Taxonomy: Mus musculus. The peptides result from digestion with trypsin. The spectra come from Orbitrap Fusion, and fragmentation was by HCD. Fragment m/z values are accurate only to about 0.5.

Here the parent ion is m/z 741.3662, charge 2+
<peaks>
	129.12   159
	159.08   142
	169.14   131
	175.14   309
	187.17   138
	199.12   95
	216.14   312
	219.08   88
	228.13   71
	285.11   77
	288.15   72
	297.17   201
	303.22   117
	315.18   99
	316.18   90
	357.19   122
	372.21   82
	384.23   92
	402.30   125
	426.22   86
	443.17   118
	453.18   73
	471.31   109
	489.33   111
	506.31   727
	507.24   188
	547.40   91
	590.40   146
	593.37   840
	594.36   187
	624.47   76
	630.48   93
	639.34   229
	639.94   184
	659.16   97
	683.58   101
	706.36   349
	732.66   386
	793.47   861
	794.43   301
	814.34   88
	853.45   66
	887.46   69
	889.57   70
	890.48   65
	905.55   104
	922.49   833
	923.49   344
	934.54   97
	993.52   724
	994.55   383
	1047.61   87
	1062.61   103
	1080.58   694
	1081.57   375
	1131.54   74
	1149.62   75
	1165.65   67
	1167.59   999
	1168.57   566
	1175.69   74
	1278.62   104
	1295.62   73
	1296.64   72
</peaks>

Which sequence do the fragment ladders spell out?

The neutral mass calculated from the precursor m/z 741.3662 and charge 2+ is 1480.718 Da.

Start at 19.018 (water plus a proton) and follow the y series from the C-terminus:
y1 175.14: +156.12 = R
y? 506.31: +331.17 = a stretch that the mass alone does not identify
y? 593.37: +87.06 = S
y? 706.36: +112.99 = L/I
y? 793.47: +87.11 = S
y? 922.49: +129.02 = E
y? 993.52: +71.03 = A
y? 1080.58: +87.06 = S
y? 1167.59: +87.01 = S
y? 1295.62: +128.03 = K/Q
From the last y ion to the intact peptide (MH+): 186.11 = possibly W, or A + D, or E + G, or S + V

b ions: N-terminus first, starting mass one proton (1.007):
b? 187.17: +186.16 = possibly W, or A + D, or E + G, or S + V
b? 315.18: +128.01 = K/Q
b? 402.30: +87.12 = S
b? 489.33: +87.03 = S
b? 889.57: +400.24 = a stretch that the mass alone does not identify

Result: [gap 186.16](K/Q)SSAESLS[gap 331.17]R, incomplete where a mass is shown. L = Leu or Ile.

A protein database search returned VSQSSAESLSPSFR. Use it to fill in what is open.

186.16 = VS (calculated 186.100)
331.17 = PSF (calculated 331.153)
The whole peptide comes to 1480.716 Da, against 1480.718 measured.

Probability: 0.99
Fragment assignments: a2 = 159.08; b2-18 = 169.14; y1 = 175.14; b2 = 187.17; b3-18 = 297.17; b3 = 315.18; b4-18 = 384.23; b4 = 402.30; b5-18 = 471.31; b5 = 489.33; y4 = 506.31; y4+i = 507.24; y5 = 593.37; y5+i = 594.36; y12-18^2 = 639.34; y6 = 706.36; parent-18^2 = 732.66; y7 = 793.47; y7+i = 794.43; b9 = 889.57; y8-17 = 905.55; y8 = 922.49; y8+i = 923.49; y9 = 993.52; y9+i = 994.55; y10-18 = 1062.61; y10 = 1080.58; y10+i = 1081.57; y11-18 = 1149.62; y11 = 1167.59; y11+i = 1168.57; y12-17 = 1278.62; y12 = 1295.62; y12+i = 1296.64